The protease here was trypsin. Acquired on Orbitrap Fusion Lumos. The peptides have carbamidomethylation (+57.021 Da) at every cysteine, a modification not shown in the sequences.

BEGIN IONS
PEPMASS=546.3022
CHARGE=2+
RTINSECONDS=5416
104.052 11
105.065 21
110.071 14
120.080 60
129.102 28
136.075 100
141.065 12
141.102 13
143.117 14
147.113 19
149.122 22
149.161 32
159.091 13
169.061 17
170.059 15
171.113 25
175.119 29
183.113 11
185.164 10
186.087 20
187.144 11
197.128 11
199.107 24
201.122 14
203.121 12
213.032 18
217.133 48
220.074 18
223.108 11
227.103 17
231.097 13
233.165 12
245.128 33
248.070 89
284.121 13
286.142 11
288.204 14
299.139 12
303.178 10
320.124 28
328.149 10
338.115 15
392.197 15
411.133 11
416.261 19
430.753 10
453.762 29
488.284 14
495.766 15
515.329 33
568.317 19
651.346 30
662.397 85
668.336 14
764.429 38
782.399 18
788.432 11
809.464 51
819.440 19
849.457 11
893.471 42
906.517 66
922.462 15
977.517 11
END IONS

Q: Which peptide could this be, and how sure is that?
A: ANPFFVLQR, probability 99%

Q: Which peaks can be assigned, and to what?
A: Imm-F 120.080, b_2-NH3+ 169.061, y_1+ 175.119, b_2+ 186.087, y_2+ 303.178, internal PFF 392.197, y_3+ 416.261, y_7++ 453.762, internal FVLQ 488.284, y_4+ 515.329, y_5+ 662.397, y_6+ 809.464, y_7+ 906.517

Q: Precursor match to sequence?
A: -2.3 ppm, based on a calculated m/z of 546.3035.

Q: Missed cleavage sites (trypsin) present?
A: Missed sites: 0.

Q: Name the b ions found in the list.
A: b2.